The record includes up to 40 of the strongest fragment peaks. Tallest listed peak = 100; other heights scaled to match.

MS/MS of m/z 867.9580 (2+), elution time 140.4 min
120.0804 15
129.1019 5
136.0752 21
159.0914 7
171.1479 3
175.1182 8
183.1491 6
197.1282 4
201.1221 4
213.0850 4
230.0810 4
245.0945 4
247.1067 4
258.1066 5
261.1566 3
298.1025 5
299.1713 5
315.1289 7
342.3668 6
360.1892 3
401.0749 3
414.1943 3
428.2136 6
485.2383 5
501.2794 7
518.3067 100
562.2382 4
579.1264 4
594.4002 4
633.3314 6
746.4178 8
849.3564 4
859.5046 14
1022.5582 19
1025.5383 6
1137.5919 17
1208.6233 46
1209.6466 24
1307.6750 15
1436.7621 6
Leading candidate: IGQEVADYLLDPVFR
Conf.: 99%
Close rivals: nothing close
Modifications: none; Explained intensity: 74%; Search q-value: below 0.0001; Species: Mytilus edulis; Stretches of unproven order: I1-Q3, P12-F14
Fragment ions: {"immonium F": 120.08, "immonium Y": 136.08, "y1": 175.12, "int(PV)": 197.13, "int(DP)": 213.09, "int(QE)": 258.11, "b3": 299.17, "int(GQE)": 315.13, "int(GQEV)": 414.19, "b4": 428.21, "y4-NH3": 501.28, "y4": 518.31, "y5": 633.33, "y6": 746.42, "y7": 859.50, "y8": 1022.56, "y9": 1137.59, "y10": 1208.62, "y11": 1307.68, "y12": 1436.76}

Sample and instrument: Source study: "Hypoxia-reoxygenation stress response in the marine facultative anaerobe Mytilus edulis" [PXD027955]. This one is from Mytilus edulis. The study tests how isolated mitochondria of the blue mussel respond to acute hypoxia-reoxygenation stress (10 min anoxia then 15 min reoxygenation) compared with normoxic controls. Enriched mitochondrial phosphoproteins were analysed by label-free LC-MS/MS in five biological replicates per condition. Sample details: material: digestive gland mitochondria; extract: phosphoprotein enrichment; treatment: normoxic control. The protease here was trypsin. Instrument of acquisition: Q Exactive.